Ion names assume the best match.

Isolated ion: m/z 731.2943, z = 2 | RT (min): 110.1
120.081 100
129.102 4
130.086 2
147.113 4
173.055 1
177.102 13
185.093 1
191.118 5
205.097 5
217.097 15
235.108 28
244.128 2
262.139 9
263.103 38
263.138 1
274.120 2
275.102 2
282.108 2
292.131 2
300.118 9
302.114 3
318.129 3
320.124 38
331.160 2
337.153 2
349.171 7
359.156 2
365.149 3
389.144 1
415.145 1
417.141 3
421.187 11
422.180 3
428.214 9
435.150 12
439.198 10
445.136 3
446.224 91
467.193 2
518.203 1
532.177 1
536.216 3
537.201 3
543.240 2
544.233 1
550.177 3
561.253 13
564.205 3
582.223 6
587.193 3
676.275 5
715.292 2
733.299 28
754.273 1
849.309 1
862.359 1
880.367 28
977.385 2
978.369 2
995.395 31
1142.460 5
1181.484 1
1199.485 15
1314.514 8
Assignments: 147.113 [y1], 262.139 [y2], 349.171 [y3], 446.224 [y4], 561.253 [y5], 676.275 [y6], 733.299 [y7], 880.367 [y8], 995.395 [y9], 1142.460 [y10], 1199.485 [y11], 1314.514 [y12], 263.103 [b2], 320.124 [b3], 467.193 [b4], 582.223 [b5], 129.102 [y1-H2O], 130.086 [y1-NH3], 244.128 [y2-H2O], 331.160 [y3-H2O], 428.214 [y4-H2O], 543.240 [y5-H2O], 715.292 [y7-H2O], 862.359 [y8-H2O], 977.385 [y9-H2O], 978.369 [y9-NH3], 1181.484 [y11-H2O], 302.114 [b3-H2O], 564.205 [b5-H2O], 235.108 [a2], 292.131 [a3], 439.198 [a4], 173.055 [internal DG], 177.102 [internal GF-CO], 185.093 [internal PS], 205.097 [internal GF], 282.108 [internal DPS-H2O], 300.118 [internal DPS], 415.145 [internal DDPS], 435.150 [internal DGFD], 120.081 [immonium F]
Proposed sequence: FDGFDFGDDPSDK
Conf.: 99%
PTMs: none
Elemental formula: C65H84N14O25
Precursor error: +0.6 ppm
Backbone bonds with an ion: 12 of 12
Protein match: Fibrinogen gamma chain (FGG, P02679)
Residues: 316-328
Protein's organism: Homo sapiens

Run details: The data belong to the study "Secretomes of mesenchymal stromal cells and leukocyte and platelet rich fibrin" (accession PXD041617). The sample was sourced from Homo sapiens. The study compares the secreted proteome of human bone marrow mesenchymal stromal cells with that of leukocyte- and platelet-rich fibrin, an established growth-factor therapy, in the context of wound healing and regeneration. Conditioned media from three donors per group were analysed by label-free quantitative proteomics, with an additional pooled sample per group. Conditions of this sample: material: L-PRF conditioned medium; extract: conditioned medium, 3 kDa ultrafiltration. The protein sample was treated with trypsin for digestion. Acquisition details: instrument LTQ Orbitrap Elite, fragmentation HCD.